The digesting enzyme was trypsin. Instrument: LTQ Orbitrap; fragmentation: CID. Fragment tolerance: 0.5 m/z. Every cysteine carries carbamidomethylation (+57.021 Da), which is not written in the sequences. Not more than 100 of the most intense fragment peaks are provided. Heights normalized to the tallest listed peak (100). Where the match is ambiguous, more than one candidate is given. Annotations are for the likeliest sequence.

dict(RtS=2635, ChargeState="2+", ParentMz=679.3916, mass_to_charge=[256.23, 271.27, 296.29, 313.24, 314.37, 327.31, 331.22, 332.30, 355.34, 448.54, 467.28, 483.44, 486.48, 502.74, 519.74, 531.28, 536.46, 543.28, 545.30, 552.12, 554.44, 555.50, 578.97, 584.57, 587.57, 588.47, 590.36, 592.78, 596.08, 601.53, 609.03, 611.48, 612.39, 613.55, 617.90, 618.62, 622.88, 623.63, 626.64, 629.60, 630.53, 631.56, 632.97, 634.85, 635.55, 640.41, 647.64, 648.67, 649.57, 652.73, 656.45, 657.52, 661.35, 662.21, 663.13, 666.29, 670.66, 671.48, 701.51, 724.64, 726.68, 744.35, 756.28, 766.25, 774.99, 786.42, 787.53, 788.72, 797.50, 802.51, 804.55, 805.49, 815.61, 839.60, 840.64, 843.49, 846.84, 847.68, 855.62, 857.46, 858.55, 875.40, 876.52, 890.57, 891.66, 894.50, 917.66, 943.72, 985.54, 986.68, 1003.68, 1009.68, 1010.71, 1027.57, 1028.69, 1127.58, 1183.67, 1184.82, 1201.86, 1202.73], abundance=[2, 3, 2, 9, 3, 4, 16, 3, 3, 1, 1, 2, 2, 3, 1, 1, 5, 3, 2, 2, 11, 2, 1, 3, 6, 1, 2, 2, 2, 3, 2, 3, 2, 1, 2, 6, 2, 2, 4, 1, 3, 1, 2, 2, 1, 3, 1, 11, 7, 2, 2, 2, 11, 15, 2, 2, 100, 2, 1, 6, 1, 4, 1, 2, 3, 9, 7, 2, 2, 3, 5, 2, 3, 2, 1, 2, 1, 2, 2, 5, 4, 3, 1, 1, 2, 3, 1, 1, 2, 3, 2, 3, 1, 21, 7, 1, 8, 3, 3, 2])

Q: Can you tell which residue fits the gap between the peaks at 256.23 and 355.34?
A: A residue mass of 99.07, that of valine (V), matches the observed gap of 99.11.

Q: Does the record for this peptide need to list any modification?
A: No modification to report.

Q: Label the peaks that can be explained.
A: y2 +RR = 331.22; y7 = 804.55; y8 +A = 875.40; b3 +IAA = 256.23; b4 +V = 355.34; b6 +KA = 554.44; b11 = 1027.57; b12 +R = 1183.67; y2-H2O = 313.24; y7-H2O = 786.42; y8-H2O = 857.46; y9-H2O = 985.54; b6-H2O = 536.46; b10-H2O = 894.50; a4 = 327.31; precursor-H2O++ = 670.66; b6 M+1 = 555.50; y7 M+1 = 805.49; y8 M+1 = 876.52; b11 M+1 = 1028.69; b12 M+1 = 1184.82

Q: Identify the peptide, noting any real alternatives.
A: IAAVKAPGFGDRR
Assignment confidence: 99%
Other contenders: none in contention

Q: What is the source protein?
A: Chaperonin GroEL (groEL, P34939, Rhizobium leguminosarum), residues 273 to 285; the same sequence is also encoded elsewhere (other genes: 1).

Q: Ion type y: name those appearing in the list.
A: y2, y7 and y8.

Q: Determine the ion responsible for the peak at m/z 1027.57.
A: Peak at m/z 1027.57, assigned b11: the first 11 residues (IAAVKAPGFGD), charge 1+.